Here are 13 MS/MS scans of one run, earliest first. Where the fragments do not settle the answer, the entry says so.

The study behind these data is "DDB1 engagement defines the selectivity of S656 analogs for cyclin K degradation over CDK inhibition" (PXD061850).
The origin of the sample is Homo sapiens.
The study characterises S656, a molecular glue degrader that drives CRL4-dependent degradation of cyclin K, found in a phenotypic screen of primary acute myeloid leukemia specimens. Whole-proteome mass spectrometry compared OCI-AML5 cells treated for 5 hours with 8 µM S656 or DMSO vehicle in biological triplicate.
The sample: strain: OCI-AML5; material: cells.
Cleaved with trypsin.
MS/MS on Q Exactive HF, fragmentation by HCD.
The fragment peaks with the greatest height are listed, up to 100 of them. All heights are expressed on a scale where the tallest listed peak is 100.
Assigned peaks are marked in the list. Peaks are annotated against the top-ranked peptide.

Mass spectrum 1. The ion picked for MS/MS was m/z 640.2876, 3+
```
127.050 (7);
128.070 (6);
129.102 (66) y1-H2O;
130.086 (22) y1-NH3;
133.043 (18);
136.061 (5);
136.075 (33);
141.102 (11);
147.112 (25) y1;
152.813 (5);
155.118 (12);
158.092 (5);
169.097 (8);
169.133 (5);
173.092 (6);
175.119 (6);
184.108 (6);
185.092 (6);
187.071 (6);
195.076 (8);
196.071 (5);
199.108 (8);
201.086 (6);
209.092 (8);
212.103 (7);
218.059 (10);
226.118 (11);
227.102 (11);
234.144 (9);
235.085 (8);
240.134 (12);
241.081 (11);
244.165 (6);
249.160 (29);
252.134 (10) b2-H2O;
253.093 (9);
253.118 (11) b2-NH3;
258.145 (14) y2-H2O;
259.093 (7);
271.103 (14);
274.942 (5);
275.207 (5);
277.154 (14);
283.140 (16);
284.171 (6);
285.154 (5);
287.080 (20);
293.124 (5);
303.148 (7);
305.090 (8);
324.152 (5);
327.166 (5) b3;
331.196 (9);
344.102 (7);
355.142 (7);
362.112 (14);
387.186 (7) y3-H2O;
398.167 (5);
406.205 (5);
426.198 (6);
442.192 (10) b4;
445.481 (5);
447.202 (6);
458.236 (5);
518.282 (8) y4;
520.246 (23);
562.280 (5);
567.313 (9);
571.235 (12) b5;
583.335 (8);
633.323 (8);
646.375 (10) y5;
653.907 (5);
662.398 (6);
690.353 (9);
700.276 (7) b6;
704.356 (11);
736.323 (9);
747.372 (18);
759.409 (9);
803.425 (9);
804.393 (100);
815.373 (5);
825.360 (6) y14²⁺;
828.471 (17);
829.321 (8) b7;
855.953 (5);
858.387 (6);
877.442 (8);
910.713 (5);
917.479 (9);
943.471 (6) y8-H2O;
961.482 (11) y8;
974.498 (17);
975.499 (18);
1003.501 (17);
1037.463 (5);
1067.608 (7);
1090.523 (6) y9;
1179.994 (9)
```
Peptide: (+26)-DKGDEEEEGEEKLEEK
Probability correct: 0.85
Competing matches: none

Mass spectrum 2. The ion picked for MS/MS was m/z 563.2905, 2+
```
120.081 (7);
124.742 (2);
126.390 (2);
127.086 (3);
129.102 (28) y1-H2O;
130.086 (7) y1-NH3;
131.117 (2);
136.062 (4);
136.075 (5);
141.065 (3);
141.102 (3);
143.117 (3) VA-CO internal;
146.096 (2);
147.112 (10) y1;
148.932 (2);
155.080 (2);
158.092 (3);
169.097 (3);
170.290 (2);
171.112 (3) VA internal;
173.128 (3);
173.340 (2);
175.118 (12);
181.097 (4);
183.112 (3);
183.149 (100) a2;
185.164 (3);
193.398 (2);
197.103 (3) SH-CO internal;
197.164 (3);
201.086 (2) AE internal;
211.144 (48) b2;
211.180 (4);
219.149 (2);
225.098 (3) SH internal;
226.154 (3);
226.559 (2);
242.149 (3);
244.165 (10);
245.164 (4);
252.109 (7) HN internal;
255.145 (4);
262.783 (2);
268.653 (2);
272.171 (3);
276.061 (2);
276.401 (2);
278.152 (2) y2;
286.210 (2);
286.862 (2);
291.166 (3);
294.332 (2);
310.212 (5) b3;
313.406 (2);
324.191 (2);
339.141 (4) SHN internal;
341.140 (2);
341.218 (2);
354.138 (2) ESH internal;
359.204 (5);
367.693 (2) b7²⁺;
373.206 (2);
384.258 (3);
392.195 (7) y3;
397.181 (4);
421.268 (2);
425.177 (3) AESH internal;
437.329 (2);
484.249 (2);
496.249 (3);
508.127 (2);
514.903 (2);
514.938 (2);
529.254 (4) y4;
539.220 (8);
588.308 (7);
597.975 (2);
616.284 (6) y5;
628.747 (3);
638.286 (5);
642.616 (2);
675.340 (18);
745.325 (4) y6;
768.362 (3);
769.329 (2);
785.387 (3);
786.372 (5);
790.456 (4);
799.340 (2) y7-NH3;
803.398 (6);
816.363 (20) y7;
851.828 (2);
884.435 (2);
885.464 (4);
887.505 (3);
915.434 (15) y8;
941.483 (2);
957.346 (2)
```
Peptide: (+26)-ALVAESHNMK
Probability correct: 0.80
Competing matches: none

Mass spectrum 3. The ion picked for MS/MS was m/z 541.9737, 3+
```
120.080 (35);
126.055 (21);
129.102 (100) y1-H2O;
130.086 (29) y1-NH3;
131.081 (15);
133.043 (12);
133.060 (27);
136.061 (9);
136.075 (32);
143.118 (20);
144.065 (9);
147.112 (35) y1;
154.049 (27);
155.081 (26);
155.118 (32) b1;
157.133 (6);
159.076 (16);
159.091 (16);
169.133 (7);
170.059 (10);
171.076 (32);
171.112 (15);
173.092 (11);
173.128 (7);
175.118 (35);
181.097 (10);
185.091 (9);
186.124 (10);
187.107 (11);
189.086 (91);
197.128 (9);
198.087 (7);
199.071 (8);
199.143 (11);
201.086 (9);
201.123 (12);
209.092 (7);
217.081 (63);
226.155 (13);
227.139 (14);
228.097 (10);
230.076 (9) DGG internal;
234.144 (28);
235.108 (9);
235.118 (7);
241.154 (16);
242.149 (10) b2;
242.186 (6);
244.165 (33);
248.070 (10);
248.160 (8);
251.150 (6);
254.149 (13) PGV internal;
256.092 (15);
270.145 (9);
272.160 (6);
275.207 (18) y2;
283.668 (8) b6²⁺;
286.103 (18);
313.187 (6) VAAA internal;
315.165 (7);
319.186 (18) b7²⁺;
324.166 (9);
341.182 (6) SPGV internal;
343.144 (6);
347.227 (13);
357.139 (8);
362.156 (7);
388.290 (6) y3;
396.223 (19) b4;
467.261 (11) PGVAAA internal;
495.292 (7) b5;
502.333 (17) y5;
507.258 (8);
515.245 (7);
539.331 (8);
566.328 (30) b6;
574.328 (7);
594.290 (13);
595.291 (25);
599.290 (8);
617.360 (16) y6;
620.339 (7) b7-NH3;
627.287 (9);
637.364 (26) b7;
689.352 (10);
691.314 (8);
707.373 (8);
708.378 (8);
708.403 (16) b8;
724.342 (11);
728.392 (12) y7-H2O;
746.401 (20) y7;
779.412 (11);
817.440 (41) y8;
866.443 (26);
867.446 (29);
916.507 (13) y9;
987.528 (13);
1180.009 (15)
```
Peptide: (+26)-KSPGVAAAVAEDGGLKK
Probability correct: 0.90
Competing matches: none

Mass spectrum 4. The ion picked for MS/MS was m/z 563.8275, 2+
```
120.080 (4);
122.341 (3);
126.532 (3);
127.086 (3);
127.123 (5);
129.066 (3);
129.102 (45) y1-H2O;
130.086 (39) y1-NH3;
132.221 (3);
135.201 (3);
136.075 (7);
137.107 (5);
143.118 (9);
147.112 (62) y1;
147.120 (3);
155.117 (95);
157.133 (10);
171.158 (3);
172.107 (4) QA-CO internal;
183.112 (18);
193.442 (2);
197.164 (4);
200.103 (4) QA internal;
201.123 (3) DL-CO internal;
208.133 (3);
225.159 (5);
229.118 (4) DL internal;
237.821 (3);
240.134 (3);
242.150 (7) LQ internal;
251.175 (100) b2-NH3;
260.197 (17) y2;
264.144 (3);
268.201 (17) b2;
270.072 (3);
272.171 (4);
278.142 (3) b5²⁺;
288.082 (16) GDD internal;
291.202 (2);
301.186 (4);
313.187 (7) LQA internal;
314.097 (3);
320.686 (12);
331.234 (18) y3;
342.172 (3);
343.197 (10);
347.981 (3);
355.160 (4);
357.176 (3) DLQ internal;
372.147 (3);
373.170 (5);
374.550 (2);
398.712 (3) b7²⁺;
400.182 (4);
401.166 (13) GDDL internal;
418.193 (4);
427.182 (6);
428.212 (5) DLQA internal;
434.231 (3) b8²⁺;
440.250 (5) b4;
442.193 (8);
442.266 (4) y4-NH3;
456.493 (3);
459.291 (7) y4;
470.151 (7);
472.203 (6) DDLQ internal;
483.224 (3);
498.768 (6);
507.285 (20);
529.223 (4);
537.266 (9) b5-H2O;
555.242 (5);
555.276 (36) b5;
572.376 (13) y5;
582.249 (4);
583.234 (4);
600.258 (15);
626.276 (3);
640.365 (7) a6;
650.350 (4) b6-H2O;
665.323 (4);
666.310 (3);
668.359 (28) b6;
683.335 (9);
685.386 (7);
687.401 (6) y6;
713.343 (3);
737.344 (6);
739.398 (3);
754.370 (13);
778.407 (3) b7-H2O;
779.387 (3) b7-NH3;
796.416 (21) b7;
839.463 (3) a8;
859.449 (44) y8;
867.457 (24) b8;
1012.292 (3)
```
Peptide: (+26)-LKGDDLQAIK
Probability correct: 0.85
Competing matches: none

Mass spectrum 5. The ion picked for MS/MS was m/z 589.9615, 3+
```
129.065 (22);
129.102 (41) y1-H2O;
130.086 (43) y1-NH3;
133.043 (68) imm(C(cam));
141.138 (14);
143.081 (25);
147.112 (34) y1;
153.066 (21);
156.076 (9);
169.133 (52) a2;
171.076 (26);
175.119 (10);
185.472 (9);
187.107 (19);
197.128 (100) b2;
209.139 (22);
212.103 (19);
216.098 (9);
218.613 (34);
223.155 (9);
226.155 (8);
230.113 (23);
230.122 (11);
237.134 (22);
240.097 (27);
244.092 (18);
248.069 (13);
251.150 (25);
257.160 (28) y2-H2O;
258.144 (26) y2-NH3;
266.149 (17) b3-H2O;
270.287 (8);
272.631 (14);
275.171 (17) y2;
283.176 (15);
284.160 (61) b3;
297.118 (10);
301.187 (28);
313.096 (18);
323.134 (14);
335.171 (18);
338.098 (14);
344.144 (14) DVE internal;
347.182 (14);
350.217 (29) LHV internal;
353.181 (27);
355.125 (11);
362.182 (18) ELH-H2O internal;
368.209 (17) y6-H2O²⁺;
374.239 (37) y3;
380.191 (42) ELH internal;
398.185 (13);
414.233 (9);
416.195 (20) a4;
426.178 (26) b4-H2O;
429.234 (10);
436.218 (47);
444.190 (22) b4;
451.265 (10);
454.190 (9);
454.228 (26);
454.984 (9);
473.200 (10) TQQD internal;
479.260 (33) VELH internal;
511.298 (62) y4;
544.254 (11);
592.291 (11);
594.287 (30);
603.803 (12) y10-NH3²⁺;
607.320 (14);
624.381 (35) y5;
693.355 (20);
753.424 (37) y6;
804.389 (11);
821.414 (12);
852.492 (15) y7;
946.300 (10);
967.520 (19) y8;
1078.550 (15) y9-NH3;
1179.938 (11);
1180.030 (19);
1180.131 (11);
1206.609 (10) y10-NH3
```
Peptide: (+26)-IGSC(cam)TQQDVELHVQK
Probability correct: 0.90
Competing matches: none

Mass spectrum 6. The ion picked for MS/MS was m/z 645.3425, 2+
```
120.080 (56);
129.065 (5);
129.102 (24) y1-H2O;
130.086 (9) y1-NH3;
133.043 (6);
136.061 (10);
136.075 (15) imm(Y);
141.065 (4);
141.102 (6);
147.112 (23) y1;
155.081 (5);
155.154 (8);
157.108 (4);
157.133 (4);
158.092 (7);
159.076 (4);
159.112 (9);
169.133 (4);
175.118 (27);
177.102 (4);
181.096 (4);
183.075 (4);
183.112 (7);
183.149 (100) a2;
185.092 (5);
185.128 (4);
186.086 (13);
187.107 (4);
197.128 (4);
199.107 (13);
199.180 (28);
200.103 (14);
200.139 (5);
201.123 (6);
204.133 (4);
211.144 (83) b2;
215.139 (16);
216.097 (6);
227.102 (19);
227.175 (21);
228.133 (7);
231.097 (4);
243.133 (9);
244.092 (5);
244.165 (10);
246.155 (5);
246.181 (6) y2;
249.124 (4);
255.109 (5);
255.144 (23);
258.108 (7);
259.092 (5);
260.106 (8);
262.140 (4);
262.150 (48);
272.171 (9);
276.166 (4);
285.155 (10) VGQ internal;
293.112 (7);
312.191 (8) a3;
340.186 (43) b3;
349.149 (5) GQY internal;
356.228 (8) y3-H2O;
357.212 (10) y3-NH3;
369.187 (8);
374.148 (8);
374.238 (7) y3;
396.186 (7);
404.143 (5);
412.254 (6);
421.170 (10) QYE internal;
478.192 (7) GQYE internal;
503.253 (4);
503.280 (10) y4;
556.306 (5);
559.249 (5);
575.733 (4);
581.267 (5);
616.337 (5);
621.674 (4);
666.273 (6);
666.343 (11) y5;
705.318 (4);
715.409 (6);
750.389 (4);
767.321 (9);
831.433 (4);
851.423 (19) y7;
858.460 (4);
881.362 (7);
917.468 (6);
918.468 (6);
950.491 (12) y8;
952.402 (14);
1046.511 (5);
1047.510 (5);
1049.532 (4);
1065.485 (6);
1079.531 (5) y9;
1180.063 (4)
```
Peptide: (+26)-LAEVGQYEQVK
Probability correct: 0.85
Competing matches: none

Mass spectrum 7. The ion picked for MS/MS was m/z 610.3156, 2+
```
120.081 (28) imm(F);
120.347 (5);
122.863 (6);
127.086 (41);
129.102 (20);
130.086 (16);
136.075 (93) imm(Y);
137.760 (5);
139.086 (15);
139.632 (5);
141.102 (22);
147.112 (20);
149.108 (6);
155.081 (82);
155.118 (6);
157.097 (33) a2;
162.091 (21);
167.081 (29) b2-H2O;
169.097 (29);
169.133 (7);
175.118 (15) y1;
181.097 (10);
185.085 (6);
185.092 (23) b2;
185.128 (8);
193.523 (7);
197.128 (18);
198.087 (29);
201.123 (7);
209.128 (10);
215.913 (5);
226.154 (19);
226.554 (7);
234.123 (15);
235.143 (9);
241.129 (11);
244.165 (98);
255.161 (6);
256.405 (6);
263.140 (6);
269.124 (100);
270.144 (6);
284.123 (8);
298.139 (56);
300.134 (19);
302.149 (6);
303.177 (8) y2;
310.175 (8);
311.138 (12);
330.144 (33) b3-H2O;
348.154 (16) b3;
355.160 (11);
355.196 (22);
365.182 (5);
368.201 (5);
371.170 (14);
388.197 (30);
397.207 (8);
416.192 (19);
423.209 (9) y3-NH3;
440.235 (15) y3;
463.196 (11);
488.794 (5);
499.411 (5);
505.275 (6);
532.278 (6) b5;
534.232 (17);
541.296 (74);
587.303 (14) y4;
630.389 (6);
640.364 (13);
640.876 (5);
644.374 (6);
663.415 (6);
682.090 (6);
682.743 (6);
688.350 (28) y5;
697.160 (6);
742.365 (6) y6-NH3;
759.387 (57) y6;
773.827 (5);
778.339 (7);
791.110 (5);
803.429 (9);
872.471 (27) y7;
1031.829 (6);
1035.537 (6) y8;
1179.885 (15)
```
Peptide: (+26)-GTYLATFHQR
Probability correct: 0.70
Competing matches: none

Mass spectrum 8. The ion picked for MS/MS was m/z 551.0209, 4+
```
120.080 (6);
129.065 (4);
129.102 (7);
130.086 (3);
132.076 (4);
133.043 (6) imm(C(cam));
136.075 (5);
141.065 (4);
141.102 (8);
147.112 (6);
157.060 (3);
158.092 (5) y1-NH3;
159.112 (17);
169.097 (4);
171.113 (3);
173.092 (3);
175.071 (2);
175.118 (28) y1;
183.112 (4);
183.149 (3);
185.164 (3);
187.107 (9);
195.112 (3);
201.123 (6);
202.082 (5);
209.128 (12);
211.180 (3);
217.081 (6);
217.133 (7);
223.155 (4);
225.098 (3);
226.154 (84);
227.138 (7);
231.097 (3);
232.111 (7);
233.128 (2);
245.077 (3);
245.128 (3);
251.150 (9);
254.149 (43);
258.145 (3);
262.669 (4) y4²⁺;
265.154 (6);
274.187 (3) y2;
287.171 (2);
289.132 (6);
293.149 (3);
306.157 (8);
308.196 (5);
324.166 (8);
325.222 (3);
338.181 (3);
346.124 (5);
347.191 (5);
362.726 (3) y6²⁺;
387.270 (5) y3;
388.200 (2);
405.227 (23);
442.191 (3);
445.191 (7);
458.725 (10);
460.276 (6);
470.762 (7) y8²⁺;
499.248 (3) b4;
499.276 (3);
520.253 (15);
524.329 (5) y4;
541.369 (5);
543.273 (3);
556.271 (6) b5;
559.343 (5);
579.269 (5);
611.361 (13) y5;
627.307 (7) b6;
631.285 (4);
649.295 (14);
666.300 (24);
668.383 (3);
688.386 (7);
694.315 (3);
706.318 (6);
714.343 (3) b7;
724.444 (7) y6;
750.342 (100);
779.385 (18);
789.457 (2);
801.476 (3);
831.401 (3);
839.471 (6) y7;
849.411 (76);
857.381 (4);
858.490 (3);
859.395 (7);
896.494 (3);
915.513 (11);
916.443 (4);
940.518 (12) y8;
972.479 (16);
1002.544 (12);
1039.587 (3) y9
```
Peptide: (cam)-KPTDGASSSNC(cam)VTDISHLVR
Probability correct: 0.45
Competing matches: KPTD(cam)GASSSNC(cam)VTDISHLVR (0.25)
The peaks do not settle the modification site.

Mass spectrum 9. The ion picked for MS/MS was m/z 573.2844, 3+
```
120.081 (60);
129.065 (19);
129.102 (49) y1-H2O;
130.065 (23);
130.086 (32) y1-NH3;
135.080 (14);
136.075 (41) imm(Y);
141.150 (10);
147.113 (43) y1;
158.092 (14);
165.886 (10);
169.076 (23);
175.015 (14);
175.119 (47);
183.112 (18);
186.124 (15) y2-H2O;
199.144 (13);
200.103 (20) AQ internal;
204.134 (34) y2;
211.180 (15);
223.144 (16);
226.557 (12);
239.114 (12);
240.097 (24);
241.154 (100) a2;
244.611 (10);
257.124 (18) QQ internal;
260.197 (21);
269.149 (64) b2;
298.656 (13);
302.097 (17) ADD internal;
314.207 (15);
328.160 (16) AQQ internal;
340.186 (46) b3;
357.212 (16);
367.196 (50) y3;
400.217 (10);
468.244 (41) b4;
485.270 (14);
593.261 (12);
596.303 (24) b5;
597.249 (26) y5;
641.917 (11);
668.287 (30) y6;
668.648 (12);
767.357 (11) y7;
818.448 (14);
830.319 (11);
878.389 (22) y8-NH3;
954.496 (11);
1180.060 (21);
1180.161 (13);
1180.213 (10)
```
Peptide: (+26)-ELAQQVQQVADDYGK
Probability correct: 0.90
Competing matches: none

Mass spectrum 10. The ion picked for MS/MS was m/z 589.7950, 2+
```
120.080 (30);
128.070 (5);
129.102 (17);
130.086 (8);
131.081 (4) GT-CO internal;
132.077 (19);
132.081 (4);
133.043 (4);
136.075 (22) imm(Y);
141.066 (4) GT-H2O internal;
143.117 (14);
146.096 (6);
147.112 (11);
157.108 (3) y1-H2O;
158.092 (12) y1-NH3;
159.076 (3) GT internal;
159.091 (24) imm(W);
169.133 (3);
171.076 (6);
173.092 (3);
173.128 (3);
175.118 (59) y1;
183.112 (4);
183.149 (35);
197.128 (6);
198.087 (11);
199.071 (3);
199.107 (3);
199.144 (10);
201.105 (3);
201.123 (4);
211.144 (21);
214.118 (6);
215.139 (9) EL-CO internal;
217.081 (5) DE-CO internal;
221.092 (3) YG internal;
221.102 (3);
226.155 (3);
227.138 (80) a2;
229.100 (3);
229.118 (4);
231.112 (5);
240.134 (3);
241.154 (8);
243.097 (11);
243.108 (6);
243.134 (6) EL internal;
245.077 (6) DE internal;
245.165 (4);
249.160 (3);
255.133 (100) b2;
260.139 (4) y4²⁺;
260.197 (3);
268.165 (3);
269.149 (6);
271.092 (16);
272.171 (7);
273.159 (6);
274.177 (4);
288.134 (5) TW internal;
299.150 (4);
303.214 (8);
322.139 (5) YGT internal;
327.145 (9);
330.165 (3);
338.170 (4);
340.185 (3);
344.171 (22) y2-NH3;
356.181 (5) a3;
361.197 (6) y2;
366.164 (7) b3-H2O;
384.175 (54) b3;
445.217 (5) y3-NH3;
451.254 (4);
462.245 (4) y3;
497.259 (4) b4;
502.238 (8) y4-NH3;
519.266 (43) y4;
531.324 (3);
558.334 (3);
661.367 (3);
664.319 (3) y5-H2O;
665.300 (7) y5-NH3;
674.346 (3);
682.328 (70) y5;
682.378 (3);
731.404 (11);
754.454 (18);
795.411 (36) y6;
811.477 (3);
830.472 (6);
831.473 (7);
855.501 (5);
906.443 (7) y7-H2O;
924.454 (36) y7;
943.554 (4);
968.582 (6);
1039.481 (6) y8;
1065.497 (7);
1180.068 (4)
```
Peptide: (+26)-LDELYGTWR
Probability correct: 0.85
Competing matches: none

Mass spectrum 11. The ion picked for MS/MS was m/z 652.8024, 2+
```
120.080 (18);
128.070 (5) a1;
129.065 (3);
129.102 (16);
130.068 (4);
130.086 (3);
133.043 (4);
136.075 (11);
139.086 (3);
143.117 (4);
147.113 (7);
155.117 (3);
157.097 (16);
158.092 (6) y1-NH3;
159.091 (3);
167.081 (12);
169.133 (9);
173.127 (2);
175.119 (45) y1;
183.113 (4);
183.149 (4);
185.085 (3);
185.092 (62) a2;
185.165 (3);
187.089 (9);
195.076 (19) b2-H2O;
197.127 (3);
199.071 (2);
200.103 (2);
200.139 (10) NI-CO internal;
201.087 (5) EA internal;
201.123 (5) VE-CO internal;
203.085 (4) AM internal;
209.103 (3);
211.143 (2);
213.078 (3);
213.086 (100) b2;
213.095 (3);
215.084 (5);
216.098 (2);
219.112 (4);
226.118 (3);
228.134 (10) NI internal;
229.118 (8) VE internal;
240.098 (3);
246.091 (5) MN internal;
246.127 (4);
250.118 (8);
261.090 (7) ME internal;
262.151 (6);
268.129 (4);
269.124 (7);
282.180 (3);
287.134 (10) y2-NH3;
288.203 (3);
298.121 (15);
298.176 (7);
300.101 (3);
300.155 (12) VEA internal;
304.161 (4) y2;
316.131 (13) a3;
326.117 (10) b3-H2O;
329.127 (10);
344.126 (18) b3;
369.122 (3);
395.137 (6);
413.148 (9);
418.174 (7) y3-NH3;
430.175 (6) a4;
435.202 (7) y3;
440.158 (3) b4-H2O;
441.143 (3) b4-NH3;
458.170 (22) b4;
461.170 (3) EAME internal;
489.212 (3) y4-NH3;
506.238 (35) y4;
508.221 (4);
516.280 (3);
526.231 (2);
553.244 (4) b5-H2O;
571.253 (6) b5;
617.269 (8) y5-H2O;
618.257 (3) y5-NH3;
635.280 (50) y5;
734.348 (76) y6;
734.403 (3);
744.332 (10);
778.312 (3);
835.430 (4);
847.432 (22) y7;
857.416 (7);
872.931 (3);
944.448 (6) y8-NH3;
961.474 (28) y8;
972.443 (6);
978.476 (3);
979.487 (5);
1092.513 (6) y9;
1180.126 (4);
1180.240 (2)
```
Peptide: (+26)-EGMNIVEAMER
Probability correct: 0.85
Competing matches: none

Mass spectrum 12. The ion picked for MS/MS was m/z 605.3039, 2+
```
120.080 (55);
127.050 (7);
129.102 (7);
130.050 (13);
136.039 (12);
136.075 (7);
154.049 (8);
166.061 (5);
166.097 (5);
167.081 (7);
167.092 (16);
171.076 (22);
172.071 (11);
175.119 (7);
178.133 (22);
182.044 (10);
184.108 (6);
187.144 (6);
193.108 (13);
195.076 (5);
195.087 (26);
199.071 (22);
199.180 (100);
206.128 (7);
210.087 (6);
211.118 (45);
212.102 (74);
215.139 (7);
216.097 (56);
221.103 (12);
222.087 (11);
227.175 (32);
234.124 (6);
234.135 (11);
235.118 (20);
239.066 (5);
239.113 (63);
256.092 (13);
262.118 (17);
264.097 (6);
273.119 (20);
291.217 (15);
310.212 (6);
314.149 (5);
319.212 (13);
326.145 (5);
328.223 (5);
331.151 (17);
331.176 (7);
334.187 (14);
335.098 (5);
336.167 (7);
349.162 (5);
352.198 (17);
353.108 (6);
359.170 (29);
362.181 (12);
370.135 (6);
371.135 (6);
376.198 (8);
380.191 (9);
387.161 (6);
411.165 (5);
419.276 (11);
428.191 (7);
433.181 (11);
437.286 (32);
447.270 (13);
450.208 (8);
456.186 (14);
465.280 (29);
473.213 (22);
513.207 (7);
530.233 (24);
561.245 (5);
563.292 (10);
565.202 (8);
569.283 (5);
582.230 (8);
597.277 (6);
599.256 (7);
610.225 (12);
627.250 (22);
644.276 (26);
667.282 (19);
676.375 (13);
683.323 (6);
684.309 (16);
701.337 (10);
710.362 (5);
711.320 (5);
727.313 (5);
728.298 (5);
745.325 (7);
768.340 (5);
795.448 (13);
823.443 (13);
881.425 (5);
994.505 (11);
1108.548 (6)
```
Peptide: not identified

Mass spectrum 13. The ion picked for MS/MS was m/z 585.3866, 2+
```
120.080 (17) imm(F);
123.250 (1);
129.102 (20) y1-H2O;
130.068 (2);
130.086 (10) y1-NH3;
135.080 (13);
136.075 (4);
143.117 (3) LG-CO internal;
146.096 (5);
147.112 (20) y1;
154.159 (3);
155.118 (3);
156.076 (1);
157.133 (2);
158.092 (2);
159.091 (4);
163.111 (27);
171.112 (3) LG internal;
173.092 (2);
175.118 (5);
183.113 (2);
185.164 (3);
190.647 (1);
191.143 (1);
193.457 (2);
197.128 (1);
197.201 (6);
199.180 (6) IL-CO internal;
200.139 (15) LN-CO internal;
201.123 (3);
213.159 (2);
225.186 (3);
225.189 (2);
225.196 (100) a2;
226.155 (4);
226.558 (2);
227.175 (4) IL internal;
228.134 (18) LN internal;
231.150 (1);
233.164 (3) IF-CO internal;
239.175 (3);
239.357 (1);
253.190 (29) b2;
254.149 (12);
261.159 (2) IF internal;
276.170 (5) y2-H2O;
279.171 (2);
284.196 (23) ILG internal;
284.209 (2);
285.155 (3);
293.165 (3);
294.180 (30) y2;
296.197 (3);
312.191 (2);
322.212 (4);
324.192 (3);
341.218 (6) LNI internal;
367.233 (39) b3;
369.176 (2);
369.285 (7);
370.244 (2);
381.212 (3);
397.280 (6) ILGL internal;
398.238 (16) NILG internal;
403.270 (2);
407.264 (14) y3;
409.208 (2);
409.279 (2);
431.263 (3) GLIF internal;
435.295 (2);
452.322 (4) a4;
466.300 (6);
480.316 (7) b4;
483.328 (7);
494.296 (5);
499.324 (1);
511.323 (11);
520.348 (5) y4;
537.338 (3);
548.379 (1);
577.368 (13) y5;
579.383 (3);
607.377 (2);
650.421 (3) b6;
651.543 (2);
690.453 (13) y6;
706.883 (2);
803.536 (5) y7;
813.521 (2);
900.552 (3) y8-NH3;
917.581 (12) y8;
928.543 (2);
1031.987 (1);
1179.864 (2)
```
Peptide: (+26)-LLNILGLIFK
Probability correct: 0.90
Competing matches: none